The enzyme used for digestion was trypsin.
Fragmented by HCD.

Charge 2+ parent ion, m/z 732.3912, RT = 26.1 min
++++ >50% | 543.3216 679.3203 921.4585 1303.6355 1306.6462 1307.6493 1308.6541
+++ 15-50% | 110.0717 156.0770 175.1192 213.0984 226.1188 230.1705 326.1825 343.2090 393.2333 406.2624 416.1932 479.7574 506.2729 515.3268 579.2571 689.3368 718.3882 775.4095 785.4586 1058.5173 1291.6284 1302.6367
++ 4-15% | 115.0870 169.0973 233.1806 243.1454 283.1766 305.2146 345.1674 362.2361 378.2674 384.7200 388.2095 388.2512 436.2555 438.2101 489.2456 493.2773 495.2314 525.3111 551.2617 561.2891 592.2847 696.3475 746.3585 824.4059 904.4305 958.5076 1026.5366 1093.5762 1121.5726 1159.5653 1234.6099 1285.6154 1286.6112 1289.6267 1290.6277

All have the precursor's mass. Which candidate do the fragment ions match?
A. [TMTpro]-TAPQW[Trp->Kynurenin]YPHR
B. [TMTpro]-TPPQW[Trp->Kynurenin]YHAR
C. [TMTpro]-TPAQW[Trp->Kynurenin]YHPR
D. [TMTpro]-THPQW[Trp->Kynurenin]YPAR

Answer: D
b and y ions with a match: 3 for A, 3 for B, 3 for C and 14 for D.

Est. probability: 0.90
Peaks accounted for:
ion	m/z
y7	921.4585
b2	543.3216
y5-NH3	679.3203
y1	175.1192
b1	406.2624
y3-NH3	326.1825
y8	1058.5173
imm(H)	110.0717
y3	343.2090
int PQW[Trp->Kynurenin]	416.1932
a2	515.3268
b5^2+	479.7574
int PQW[Trp->Kynurenin]Y	579.2571
y4	506.2729
whole tag	305.2146
y7-NH3	904.4305
b2-H2O	525.3111
y5	696.3475
b4^2+	384.7200
b5	958.5076
a1	378.2674
y4-NH3	489.2456
b6	1121.5726
a6	1093.5762
y6	824.4059
b6^2+	561.2891